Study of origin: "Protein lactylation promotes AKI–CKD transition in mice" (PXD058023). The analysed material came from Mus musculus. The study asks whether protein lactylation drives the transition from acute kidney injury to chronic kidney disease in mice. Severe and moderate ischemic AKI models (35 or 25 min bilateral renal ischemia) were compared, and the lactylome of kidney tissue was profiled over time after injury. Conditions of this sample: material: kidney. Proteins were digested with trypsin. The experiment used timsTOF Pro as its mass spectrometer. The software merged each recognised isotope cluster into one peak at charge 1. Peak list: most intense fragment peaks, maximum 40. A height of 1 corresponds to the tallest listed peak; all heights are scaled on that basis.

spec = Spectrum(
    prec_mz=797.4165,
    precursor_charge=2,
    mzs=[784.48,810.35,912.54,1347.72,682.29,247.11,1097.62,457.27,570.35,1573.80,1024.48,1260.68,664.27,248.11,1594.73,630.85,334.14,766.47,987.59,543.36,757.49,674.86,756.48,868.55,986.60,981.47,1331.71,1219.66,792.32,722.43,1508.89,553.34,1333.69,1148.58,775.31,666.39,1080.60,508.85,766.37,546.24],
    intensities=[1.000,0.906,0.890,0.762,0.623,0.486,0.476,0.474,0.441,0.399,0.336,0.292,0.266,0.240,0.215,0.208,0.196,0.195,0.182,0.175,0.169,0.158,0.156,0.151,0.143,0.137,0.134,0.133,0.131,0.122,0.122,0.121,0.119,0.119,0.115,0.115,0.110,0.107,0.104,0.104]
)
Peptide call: LTELLK[+86.0368]QGQYSPM, 90%
PTMs: hydroxyisobutyrylation on K6; Formula: C71H116N16O23S; Monoisotopic mass: 1592.8120 Da; Intensity explained: 69%; Specificity: one end was not made by the enzyme; Residues whose order the peaks leave open: L1-L4, G8-Q9, P12-M13
Peak annotations: y2 +PM (247.11), y3 +S (334.14), y6 +GQY (682.29), y7 +Q (810.35), y8 +K[+86.0368] (1024.48), b4 (457.27), b5 +L (570.35), b6 +K[+86.0368] (784.48), b7 +Q (912.54), b9 +GQ (1097.62), b10 +Y (1260.68), b10++ (630.85), b11 +S (1347.72), y6-H2O (664.27), y7-H2O (792.32), b6-H2O (766.47), b9-NH3 (1080.60)